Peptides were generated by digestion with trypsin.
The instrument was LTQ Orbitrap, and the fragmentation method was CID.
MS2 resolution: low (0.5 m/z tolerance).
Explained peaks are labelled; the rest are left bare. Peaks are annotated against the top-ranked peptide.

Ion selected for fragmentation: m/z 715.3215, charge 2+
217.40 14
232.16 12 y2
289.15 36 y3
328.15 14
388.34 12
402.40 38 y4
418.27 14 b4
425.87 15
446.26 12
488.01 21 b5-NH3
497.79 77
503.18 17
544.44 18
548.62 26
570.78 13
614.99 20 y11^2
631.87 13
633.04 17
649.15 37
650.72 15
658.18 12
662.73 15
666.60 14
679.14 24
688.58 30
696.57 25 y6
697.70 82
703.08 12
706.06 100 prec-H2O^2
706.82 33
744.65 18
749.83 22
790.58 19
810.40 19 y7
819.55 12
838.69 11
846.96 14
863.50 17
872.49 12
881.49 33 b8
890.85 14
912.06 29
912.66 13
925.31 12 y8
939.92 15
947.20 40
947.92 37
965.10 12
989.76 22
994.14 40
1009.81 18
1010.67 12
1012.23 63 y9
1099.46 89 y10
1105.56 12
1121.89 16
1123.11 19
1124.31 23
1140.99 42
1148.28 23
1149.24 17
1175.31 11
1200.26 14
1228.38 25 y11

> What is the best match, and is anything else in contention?
SNESSDNFFLGGR
Certainty: 99%

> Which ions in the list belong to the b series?
b4 and b8.

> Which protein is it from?
Sodium/proline symporter (C8U37_10536, A0A2T5IMU8), residues 28 to 40.